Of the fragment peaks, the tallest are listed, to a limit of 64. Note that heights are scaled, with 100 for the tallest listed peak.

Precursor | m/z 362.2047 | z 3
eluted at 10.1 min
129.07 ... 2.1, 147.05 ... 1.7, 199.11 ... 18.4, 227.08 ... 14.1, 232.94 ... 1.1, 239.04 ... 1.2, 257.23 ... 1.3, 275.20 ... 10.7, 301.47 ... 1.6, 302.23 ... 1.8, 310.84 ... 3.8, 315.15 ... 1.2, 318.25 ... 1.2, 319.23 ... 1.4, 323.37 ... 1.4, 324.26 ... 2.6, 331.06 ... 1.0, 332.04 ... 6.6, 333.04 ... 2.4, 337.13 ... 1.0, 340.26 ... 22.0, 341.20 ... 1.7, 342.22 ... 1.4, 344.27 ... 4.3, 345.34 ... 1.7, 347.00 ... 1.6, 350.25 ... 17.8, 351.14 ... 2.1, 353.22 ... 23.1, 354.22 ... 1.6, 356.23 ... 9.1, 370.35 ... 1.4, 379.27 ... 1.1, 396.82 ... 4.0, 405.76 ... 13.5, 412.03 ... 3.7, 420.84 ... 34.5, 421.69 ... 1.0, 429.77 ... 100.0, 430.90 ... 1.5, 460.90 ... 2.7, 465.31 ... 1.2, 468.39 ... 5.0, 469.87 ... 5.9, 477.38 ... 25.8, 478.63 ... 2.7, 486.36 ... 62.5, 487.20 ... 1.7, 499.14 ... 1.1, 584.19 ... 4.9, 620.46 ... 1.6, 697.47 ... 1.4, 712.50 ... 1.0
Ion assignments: 275.20 = y2, 310.84 = y5^2, 429.77 = y7^2, 486.36 = y8^2, 227.08 = b2, 405.76 = b7^2, 469.87 = b8^2, 129.07 = y1-18, 420.84 = y7-18^2, 477.38 = y8-18^2, 396.82 = b7-18^2, 460.90 = b8-18^2, 199.11 = a2, 356.23 = precursor-18^3
Shortlist:
1. ILTHTEDKK (firm)
Monoisotopic mass: 1083.5924 Da
Cleavages seen: 5 of 8
Protein match: ATP-dependent Clp protease proteolytic subunit (clpP, P80244)
Residues: 189-197
Organism: Bacillus subtilis
Precursor neutral mass: 1083.592 Da

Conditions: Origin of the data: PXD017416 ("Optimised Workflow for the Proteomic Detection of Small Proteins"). The specimen is from Bacillus subtilis subsp. subtilis str. 168. The proteins were cleaved with trypsin. Spectra were acquired by CID fragmentation. Fragments were measured at unit resolution, so match them within 0.5 m/z.